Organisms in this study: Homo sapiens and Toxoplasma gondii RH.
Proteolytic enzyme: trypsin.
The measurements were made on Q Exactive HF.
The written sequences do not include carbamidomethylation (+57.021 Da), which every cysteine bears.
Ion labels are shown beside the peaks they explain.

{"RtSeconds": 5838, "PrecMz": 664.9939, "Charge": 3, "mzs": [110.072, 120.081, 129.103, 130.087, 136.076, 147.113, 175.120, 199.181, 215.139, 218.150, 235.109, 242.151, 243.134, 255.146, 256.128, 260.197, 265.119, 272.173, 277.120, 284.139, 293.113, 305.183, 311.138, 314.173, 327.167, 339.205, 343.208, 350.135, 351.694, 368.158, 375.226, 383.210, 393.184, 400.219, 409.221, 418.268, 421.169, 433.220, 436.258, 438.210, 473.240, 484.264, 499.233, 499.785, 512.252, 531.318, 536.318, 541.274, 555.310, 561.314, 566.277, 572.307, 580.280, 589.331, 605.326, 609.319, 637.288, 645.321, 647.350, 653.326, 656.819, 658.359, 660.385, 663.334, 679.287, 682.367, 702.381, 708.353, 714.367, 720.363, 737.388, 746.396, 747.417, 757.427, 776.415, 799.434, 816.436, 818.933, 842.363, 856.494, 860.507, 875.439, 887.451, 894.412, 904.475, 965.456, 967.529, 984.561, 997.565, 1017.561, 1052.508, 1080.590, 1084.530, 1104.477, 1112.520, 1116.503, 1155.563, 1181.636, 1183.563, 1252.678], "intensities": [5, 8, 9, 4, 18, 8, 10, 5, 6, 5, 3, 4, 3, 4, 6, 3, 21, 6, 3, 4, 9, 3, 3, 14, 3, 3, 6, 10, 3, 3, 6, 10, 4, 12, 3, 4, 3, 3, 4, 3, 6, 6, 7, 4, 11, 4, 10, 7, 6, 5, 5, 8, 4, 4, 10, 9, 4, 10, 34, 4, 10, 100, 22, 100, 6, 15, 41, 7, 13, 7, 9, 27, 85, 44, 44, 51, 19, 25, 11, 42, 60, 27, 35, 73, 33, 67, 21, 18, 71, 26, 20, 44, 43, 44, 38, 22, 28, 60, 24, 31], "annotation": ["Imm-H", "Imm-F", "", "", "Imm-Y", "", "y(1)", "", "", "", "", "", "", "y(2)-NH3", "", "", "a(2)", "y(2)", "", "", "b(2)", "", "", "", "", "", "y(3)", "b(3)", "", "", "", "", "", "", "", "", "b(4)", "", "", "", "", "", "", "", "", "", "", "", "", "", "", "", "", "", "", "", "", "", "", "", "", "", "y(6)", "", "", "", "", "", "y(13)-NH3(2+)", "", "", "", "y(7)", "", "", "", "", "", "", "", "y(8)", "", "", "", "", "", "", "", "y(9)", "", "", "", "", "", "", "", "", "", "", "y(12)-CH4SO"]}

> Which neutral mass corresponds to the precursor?
With 1.00728 as the proton mass, (m/z − 1.00728) × 3 = 1991.960 Da.

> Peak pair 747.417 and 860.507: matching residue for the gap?
Here the gap is 113.090, a match for leucine or isoleucine (L/I) with its residue mass of 113.084.

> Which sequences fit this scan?
YEGAQQATM[+15.9949]HLSGFIAPR
Posterior probability: 99%
Close rivals: none close